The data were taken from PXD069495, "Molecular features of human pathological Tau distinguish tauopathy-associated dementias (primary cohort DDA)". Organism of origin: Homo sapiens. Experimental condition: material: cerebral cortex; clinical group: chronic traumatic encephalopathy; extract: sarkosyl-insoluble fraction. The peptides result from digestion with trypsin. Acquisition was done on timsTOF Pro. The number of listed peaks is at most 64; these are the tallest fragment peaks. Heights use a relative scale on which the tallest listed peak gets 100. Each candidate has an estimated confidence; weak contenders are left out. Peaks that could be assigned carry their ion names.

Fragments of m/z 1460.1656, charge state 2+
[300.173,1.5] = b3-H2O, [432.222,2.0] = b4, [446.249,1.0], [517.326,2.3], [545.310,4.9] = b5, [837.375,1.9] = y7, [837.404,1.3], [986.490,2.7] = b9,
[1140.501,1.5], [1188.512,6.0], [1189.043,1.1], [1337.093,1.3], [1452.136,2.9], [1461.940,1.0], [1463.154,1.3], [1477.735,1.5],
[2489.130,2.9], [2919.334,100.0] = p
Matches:
1) AFVNLPTENELTFNAEEYSDISEMR, 0.60